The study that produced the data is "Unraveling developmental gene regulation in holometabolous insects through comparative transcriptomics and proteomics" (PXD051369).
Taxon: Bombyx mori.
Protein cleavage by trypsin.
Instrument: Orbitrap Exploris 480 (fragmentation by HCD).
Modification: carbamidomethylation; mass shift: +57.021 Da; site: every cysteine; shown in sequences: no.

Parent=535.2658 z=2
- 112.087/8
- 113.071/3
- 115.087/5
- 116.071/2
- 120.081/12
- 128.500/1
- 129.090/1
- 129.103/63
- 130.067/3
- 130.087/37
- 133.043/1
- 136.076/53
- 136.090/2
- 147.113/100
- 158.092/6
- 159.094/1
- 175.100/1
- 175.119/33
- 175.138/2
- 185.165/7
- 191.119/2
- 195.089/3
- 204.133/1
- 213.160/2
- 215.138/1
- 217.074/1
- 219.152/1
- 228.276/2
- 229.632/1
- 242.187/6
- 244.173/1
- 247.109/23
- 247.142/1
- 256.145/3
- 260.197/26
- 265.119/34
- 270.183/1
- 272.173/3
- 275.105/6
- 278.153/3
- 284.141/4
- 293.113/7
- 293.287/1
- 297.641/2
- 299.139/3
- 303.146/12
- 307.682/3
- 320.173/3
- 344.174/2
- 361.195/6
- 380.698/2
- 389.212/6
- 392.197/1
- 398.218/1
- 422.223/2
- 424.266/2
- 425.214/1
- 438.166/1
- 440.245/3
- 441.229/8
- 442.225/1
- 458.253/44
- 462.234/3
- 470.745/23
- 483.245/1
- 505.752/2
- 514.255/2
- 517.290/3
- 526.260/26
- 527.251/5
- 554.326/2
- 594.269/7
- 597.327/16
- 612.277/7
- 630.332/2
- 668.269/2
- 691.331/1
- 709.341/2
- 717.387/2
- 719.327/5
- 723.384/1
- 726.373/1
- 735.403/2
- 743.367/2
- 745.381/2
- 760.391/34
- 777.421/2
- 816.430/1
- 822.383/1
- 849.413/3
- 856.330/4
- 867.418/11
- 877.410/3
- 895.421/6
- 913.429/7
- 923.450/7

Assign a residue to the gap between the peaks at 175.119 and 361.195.
The difference is 186.076, which corresponds to tryptophan (W), residue mass 186.079.

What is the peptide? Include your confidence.
EYYRPWR, probability 0.99

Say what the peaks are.
112.09 R-NH3 immonium
136.08 Y immonium
158.09 y1-NH3
159.09 W immonium
175.12 y1
256.15 int(PW-CO)
265.12 a2
275.11 b2-H2O
284.14 int(PW)
293.11 b2
297.64 b4-H2O++
307.68 y4++
320.17 int(YR)
344.17 y2-NH3
361.20 y2
380.70 y5-NH3++
389.21 y5++
438.17 b3-H2O
440.25 y3-H2O
441.23 y3-NH3
458.25 y3
462.23 y6-NH3++
470.75 y6++
526.26 p-H2O++
594.27 b4-H2O
597.33 y4-NH3
612.28 b4
691.33 b5-H2O
709.34 b5
760.39 y5-NH3
777.42 y5
867.42 a6
877.41 b6-H2O
895.42 b6
923.45 y6-NH3

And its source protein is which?
Heat shock protein 22.6 (Hsp22.6, B9VTS8), residues 45 to 51; number of other genes with the same peptide: 2.